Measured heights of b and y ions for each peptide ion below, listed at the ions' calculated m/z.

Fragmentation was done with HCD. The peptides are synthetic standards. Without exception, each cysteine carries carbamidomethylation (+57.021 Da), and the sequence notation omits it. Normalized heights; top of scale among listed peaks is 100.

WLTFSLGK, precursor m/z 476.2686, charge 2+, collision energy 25
147.113 2 y(1)+
204.134 6 y(2)+
300.171 23 b(2)+
317.218 3 y(3)+
326.687 1 y(6)++
401.218 3 b(3)+
404.250 5 y(4)+
551.319 12 y(5)+
652.366 100 y(6)+
765.451 28 y(7)+

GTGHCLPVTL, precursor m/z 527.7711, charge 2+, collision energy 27
132.102 18 y(1)+
159.076 1 b(2)+
233.150 100 y(2)+
313.639 1 b(6)++
332.218 1 y(3)+
353.157 6 b(4)+
362.166 21 b(7)++
411.700 11 b(8)++
429.271 13 y(4)+
448.737 4 y(8)++
462.224 34 b(9)++
513.187 6 b(5)+
542.355 1 y(5)+
626.271 45 b(6)+
723.324 5 b(7)+
822.393 76 b(8)+
896.466 1 y(8)+
923.440 13 b(9)+

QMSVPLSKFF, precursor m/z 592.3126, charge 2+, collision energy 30
166.086 7 y(1)+
260.106 20 b(2)+
313.155 19 y(2)+
347.138 13 b(3)+
369.713 25 y(6)++
441.250 14 y(3)+
446.207 3 b(4)+
509.773 2 b(9)++
528.282 20 y(4)+
528.283 20 y(9)++
641.366 6 y(5)+
656.344 1 b(6)+
738.419 100 y(6)+
743.376 1 b(7)+
837.487 6 y(7)+
871.471 1 b(8)+
924.519 11 y(8)+
1018.539 1 b(9)+
1055.559 2 y(9)+

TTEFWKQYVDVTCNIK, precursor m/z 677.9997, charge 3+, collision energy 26
147.113 5 y(1)+
203.103 29 b(2)+
260.197 1 y(2)+
318.163 4 y(5)++
332.145 6 b(3)+
367.697 2 y(6)++
374.240 2 y(3)+
461.227 6 b(7)++
479.214 5 b(4)+
534.270 13 y(4)+
542.759 8 b(8)++
556.276 1 y(9)++
592.293 1 b(9)++
635.318 44 y(5)+
649.806 9 b(10)++
665.293 4 b(5)+
684.353 15 y(11)++
699.340 2 b(11)++
734.387 21 y(6)+
777.393 19 y(12)++
793.388 2 b(6)+
849.413 100 y(7)+
850.927 33 y(13)++
915.448 58 y(14)++
921.446 17 b(7)+
948.482 22 y(8)+
965.972 10 y(15)++
1084.510 18 b(8)+
1111.545 11 y(9)+
1183.578 4 b(9)+
1239.604 8 y(10)+
1298.605 5 b(10)+

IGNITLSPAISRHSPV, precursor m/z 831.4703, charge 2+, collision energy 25
171.113 2 b(2)+
215.139 26 y(2)+
285.156 34 b(3)+
302.171 8 y(3)+
398.240 12 b(4)+
439.230 3 y(4)+
482.272 11 y(9)++
499.287 16 b(5)+
525.788 2 y(10)++
582.330 2 y(11)++
612.372 14 b(6)+
632.854 12 y(12)++
680.888 8 b(13)++
682.363 25 y(6)+
689.396 8 y(13)++
699.404 14 b(7)+
724.404 59 b(14)++
746.418 9 y(14)++
774.928 13 y(15)++
795.447 6 y(7)+
796.456 2 b(8)+
866.484 4 y(8)+
867.493 4 b(9)+
963.537 100 y(9)+
980.578 3 b(10)+
1050.569 79 y(10)+
1067.609 1 b(11)+
1163.653 27 y(11)+
1223.711 3 b(12)+
1264.701 36 y(12)+
1360.770 5 b(13)+
1377.785 2 y(13)+
1447.802 9 b(14)+

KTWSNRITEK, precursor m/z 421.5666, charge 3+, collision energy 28
147.113 15 y(1)+
230.150 2 b(2)+
276.155 3 y(2)+
377.203 5 y(3)+
380.719 1 y(6)++
387.206 2 b(6)++
416.229 34 b(3)+
424.235 10 y(7)++
443.748 1 b(7)++
490.287 2 y(4)+
494.272 3 b(8)++
517.275 45 y(8)++
558.793 20 b(9)++
567.799 100 y(9)++
646.388 1 y(5)+
760.431 4 y(6)+
847.463 26 y(7)+
987.537 1 b(8)+
1033.542 2 y(8)+

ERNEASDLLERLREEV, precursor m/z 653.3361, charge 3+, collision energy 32
118.086 4 y(1)+
286.151 4 b(2)+
300.640 1 b(5)++
400.194 1 b(3)+
401.233 14 y(6)++
401.670 4 b(7)++
458.212 2 b(8)++
514.754 1 b(9)++
522.296 2 y(8)++
529.237 3 b(4)+
532.273 2 y(4)+
578.838 100 y(9)++
600.274 2 b(5)+
636.351 3 y(10)++
645.357 6 y(5)+
657.326 4 b(11)++
679.867 9 y(11)++
687.306 2 b(6)+
713.868 1 b(12)++
715.386 14 y(12)++
779.907 6 y(13)++
802.333 44 b(7)+
836.929 14 y(14)++
915.417 8 b(8)+
1028.501 1 b(9)+
1157.543 3 b(10)+